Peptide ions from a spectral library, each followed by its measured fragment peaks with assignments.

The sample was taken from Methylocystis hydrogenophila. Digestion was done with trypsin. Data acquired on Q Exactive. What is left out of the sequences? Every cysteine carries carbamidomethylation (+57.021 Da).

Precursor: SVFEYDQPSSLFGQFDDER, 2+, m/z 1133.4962
- x=159.092 y=2.8
- x=159.113 y=11.1 a2
- x=175.119 y=4.6 y1
- x=187.108 y=9.7 b2
- x=233.129 y=7.6
- x=244.092 y=3.0 int DQ
- x=249.124 y=5.8 int FE-28
- x=261.124 y=3.7
- x=277.118 y=21.3 int FE
- x=279.098 y=1.9 int YD
- x=289.155 y=3.3
- x=304.162 y=16.5 y2
- x=334.176 y=9.2 b3
- x=369.212 y=2.0
- x=389.182 y=5.7
- x=390.129 y=3.1
- x=407.154 y=5.4 int YDQ
- x=408.144 y=2.1
- x=419.188 y=8.0 y3
- x=435.224 y=3.0 a4
- x=440.180 y=4.9 int FEY
- x=445.209 y=5.1 b4-18
- x=463.218 y=13.7 b4
- x=534.215 y=5.6 y4
- x=555.208 y=8.6 int FEYD
- x=572.234 y=2.4
- x=598.285 y=3.0 a5
- x=608.269 y=2.8 b5-18
- x=626.283 y=3.5 b5
- x=681.281 y=11.6 y5
- x=683.267 y=4.9
- x=699.320 y=3.4 y12^2
- x=741.307 y=4.8 b6
- x=754.346 y=2.4 y13-18^2
- x=758.339 y=2.0
- x=803.417 y=2.0
- x=809.337 y=3.3 y6
- x=851.359 y=2.6 b7-18
- x=866.364 y=28.9 y7
- x=869.366 y=4.0 b7
- x=990.479 y=2.7
- x=1013.432 y=25.0 y8
- x=1126.514 y=7.9 y9
- x=1162.570 y=2.1
- x=1205.536 y=2.0
- x=1213.547 y=8.7 y10
- x=1263.613 y=2.6
- x=1300.588 y=8.8 y11
- x=1361.608 y=2.1
- x=1367.670 y=6.6
- x=1368.639 y=3.9
- x=1379.618 y=3.7 y12-18
- x=1380.609 y=4.1 y12-17
- x=1391.675 y=2.6
- x=1397.635 y=100.0 y12
- x=1411.641 y=4.0
- x=1467.162 y=2.2
- x=1508.672 y=10.1 y13-17
- x=1509.657 y=5.1
- x=1525.692 y=10.8 y13
- x=1554.737 y=2.7
- x=1640.722 y=19.5 y14
- x=1803.782 y=12.4 y15
- x=1932.831 y=2.9 y16
Est. probability: 99%

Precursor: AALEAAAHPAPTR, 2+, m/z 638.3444
- x=110.070 y=6.4 H immonium
- x=115.085 y=5.6 a2
- x=120.079 y=2.7
- x=129.100 y=4.4
- x=131.116 y=2.9
- x=141.100 y=2.7
- x=143.079 y=10.8 b2
- x=169.097 y=4.2 int PA
- x=175.117 y=8.0 y1
- x=211.144 y=7.2
- x=214.117 y=3.0 int AAA
- x=242.149 y=5.3
- x=243.134 y=7.7 int LE
- x=256.165 y=17.3 b3
- x=258.143 y=3.1
- x=272.124 y=4.1 int EAA
- x=314.171 y=9.6 int ALE
- x=325.152 y=3.1
- x=339.687 y=8.8 y6^2
- x=343.161 y=4.9 int EAAA
- x=355.197 y=4.9
- x=356.193 y=4.9 y3-17
- x=357.215 y=3.7 a4
- x=369.176 y=3.0
- x=373.220 y=12.2 y3
- x=375.207 y=3.8 y7^2
- x=380.155 y=3.0
- x=385.208 y=14.4 b4
- x=396.188 y=3.2
- x=410.725 y=8.0 y8^2
- x=414.197 y=4.8
- x=428.249 y=4.3 a5
- x=444.257 y=6.1 y4
- x=446.243 y=14.9 y9^2
- x=452.251 y=6.8
- x=456.246 y=12.3 b5
- x=482.259 y=4.8
- x=485.235 y=5.2
- x=499.289 y=3.2 a6
- x=501.761 y=3.6 y10-18^2
- x=509.762 y=3.2
- x=510.765 y=12.4 y10^2
- x=527.283 y=13.0 b6
- x=541.310 y=100.0 y5
- x=553.299 y=3.6
- x=567.307 y=24.4 y11^2
- x=576.273 y=3.4
- x=593.304 y=2.9
- x=598.320 y=12.0 b7
- x=602.825 y=8.5 y12^2
- x=678.368 y=41.1 y6
- x=705.319 y=3.7
- x=707.384 y=9.8 a8
- x=735.379 y=18.5 b8
- x=749.406 y=33.8 y7
- x=765.323 y=2.9
- x=818.408 y=2.7
- x=820.442 y=32.5 y8
- x=824.417 y=3.3
- x=891.479 y=36.6 y9
- x=903.466 y=4.3 b10
- x=1020.523 y=27.0 y10
- x=1033.486 y=7.4
- x=1133.608 y=5.4 y11
Est. probability: 99%